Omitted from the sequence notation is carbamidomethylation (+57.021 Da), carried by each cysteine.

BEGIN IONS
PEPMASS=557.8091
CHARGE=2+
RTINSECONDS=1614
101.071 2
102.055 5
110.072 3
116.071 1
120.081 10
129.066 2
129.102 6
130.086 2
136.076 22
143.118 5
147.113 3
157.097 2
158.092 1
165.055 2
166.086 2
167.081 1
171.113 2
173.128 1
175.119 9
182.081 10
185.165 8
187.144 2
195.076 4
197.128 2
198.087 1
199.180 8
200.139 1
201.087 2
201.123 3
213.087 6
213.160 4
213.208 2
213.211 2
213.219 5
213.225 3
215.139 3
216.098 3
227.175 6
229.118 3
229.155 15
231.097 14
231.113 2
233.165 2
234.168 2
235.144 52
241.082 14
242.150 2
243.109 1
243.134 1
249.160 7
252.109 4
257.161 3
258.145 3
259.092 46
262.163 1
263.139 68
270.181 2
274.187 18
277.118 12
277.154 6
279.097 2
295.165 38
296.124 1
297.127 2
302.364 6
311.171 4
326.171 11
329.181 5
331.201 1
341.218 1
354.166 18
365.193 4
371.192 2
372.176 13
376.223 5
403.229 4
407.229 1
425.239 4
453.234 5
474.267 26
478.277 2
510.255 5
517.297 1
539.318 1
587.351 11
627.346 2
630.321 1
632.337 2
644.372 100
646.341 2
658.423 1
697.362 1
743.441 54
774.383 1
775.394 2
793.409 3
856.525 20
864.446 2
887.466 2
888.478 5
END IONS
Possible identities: {"EEIVGIAEVR": 0.99}
PTMs: none | Calculated monoisotopic mass: 1113.6030 Da | Share of listed intensity explained: 51% | Bond coverage: 8 of 9 | Protein: Translation initiation factor IF-2 (infB, Q5ZRV4) | Taxon: Legionella pneumophila | Order taken from the database: none
Peak labels: 102.06 (a1), 129.10 (int(VG-CO)), 143.12 (int(GI-CO)), 157.10 (int(VG)), 158.09 (y1-NH3), 171.11 (int(GI)), 175.12 (y1), 185.17 (int(IV-CO)), 201.09 (int(AE)), 201.12 (int(EV-CO)), 213.16 (int(IV)), 215.14 (int(EI-CO)), 229.12 (int(EV)), 231.10 (a2), 241.08 (b2-H2O), 242.15 (int(GIA)), 243.13 (int(EI)), 257.16 (y2-NH3), 259.09 (b2), 270.18 (int(IVG)), 274.19 (y2), 341.22 (int(VGIA)), 354.17 (b3-H2O), 371.19 (int(GIAE)), 372.18 (b3), 403.23 (y3), 453.23 (b4-H2O), 474.27 (y4), 510.26 (b5-H2O), 587.35 (y5), 627.35 (y6-NH3), 644.37 (y6), 743.44 (y7), 856.53 (y8)

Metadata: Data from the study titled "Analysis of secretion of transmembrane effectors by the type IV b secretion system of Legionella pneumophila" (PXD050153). The biological source of the sample is Legionella pneumophila. The peptides result from digestion with trypsin. Recorded with HCD fragmentation (instrument: Q Exactive).